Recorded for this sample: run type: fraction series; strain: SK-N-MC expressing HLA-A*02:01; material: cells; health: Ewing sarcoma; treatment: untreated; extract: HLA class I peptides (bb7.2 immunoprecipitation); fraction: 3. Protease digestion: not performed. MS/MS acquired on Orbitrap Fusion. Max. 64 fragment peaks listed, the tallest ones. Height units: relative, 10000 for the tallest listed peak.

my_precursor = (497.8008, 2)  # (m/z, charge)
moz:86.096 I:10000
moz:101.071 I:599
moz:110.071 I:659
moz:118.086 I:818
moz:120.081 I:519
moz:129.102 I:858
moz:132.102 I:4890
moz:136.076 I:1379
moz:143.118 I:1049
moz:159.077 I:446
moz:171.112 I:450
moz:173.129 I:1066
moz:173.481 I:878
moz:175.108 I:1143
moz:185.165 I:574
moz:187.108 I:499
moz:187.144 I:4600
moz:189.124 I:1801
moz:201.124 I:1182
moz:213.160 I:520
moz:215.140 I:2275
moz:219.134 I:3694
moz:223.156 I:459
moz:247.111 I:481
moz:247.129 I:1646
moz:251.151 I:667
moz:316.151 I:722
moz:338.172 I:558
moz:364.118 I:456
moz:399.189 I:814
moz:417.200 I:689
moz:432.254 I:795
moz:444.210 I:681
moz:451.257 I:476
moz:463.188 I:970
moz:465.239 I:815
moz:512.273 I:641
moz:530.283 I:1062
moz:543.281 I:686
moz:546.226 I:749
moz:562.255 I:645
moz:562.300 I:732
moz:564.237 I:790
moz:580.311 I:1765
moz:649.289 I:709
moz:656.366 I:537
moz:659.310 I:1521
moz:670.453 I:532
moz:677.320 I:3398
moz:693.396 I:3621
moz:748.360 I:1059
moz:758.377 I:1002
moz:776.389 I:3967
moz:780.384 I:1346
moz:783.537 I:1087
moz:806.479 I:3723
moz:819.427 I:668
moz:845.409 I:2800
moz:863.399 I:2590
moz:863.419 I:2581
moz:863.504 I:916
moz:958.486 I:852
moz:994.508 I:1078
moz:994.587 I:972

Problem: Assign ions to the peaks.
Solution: y1+ at 132.102 | y2+ at 189.124 | b2+ at 251.151 | b5+ at 580.311 | b6+ at 693.396 | b7+ at 806.479 | b8+ at 863.504 | b8++ at 432.254 | y2-H2O+ at 171.112 | b5-H2O+ at 562.300 | a2+ at 223.156 | imm. L/I at 86.096 | imm. H at 110.071

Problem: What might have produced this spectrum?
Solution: HLETVILGL
Certainty: high
Probable co-eluting peptide: TLSDIM[+15.9949]VSL (2+), giving b2+ at 215.140 | y2+ at 219.134 | b4+ at 417.200 | y4+ at 465.239 | b5+ at 530.283 | b6+ at 677.320 | b7+ at 776.389 | y7+ at 780.384 | b8+ at 863.419